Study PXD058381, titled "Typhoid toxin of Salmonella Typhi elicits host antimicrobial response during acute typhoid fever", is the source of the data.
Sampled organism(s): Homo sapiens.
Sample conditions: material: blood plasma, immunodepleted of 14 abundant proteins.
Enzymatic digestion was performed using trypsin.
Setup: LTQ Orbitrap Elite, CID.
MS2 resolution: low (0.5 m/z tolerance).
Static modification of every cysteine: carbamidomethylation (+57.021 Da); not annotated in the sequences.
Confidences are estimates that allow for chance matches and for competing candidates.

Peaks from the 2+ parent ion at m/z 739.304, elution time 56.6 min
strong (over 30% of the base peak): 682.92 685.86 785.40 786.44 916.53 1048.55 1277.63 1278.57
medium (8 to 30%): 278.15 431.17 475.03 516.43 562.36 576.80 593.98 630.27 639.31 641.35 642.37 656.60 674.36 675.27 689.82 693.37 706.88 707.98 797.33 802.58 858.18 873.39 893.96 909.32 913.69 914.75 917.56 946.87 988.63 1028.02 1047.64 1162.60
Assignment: LSN(+0.98)DMMGSYAEMK
Conf.: very strong, 99%
Explained intensity: 50%
Bond coverage: 8 of 12
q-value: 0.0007
Protein: Apolipoprotein B-100 (APOB, P04114)
Labelled peaks: y2+ at 278.15, b4+ at 431.17, b5+ at 562.36, y11++ at 639.31, y5+ at 641.35, y12++ at 682.92, b6+ at 693.37, y7+ at 785.40, y7+ isotope at 786.44, y8+ at 916.53, y8+ isotope at 917.56, y9+ at 1047.64, y10+ at 1162.60, y11+ at 1277.63